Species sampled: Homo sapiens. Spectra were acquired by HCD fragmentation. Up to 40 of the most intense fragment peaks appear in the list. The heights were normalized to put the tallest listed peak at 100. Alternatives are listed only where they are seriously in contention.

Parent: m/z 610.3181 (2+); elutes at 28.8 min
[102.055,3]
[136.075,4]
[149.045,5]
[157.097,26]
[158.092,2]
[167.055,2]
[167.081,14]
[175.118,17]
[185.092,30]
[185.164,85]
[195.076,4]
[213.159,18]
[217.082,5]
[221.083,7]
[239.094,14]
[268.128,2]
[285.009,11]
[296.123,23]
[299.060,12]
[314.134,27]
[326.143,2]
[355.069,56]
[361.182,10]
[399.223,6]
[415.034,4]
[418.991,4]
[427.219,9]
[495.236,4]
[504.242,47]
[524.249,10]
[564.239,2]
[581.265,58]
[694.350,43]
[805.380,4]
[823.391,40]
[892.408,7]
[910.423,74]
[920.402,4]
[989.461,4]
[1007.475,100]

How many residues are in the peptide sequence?
Residues: 11.

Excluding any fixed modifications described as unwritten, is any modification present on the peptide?
No, none.

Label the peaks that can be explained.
{"y9": 1007.475, "a2": 185.164, "y8": 910.423, "y5": 581.265, "y9(2+)": 504.242, "y6": 694.350, "y7": 823.391, "int PS": 185.092, "int PSE": 314.134, "int PS-28": 157.097, "int PSE-18": 296.123, "b2": 213.159, "y1": 175.118, "int PS-18": 167.081, "y4": 524.249, "y3": 361.182, "int IPSE": 427.219, "y8-18": 892.408, "int SE": 217.082, "y9-18": 989.461, "y9-18(2+)": 495.236, "Y immonium": 136.075, "y7-18": 805.380, "E immonium": 102.055, "y5-17": 564.239, "y1-17": 158.092}

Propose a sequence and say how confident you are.
1. VIPSELGYGER	secure

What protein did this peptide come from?
Peptidyl-prolyl cis-trans isomerase FKBP2 (FKBP2, P26885), residues 105 to 115.